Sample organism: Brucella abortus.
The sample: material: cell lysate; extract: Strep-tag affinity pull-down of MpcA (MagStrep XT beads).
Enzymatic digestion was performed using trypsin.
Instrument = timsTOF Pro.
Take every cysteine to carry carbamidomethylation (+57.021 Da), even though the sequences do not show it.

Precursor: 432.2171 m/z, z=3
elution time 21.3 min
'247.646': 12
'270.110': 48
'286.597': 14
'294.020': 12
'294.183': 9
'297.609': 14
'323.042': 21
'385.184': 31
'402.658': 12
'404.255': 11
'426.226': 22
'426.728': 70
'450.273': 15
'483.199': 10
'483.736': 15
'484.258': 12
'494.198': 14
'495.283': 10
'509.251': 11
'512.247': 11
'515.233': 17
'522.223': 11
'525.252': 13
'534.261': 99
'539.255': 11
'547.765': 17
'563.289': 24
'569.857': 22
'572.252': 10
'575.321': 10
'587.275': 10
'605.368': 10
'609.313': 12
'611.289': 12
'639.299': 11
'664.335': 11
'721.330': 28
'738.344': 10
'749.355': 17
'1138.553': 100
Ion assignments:
m/z 247.65: y(3)^2
m/z 609.31: y(4)
m/z 426.23: y(6)^2
m/z 483.74: y(7)^2
m/z 534.26: y(8)^2
m/z 1138.55: y(9)
m/z 721.33: y(5)-NH3
m/z 525.25: y(8)-H2O^2
Possible peptides: {"GVATDIEDYRR": 0.99}
Formula: C54H87N17O20
Precursor mass error: -1.4 ppm
Share of listed intensity explained: 36%
Bonds covered: 6 of 10
Protein match: Transcriptional regulator, AsnC family (BruAb2_0459, Q578Q2)
Order not fixed by the main ion series: G1-V2, I6-E7, Y9-R11